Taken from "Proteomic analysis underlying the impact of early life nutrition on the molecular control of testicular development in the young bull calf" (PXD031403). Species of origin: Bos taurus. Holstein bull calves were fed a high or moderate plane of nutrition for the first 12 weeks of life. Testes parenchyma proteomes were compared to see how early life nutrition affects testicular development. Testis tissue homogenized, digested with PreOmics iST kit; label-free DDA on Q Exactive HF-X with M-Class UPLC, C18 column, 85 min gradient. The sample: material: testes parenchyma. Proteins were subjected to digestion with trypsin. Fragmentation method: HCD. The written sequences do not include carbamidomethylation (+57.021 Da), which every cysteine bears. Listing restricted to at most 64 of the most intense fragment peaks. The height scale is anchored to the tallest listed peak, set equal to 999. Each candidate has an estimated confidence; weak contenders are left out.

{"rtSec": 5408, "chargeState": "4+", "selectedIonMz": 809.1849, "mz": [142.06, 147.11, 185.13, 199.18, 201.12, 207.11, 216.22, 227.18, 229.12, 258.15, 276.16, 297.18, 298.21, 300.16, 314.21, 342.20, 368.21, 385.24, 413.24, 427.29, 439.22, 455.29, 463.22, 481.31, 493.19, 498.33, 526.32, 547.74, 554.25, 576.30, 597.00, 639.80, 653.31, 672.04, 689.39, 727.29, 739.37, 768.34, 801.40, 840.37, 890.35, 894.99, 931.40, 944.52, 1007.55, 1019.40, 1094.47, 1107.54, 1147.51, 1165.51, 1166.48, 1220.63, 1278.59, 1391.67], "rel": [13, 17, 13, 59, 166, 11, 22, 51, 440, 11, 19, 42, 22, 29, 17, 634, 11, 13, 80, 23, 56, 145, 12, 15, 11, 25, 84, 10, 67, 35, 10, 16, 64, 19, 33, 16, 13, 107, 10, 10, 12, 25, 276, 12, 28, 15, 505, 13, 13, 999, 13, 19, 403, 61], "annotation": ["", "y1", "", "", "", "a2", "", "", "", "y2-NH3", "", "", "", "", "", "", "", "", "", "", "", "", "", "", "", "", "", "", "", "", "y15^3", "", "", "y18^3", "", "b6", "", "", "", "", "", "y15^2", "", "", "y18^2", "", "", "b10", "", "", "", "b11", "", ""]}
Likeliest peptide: FSPEEHPVLALPGAPAQFPVLEEHRPLQK [0.60]; else anything else [0.40]
Observed mass: 3232.710 Da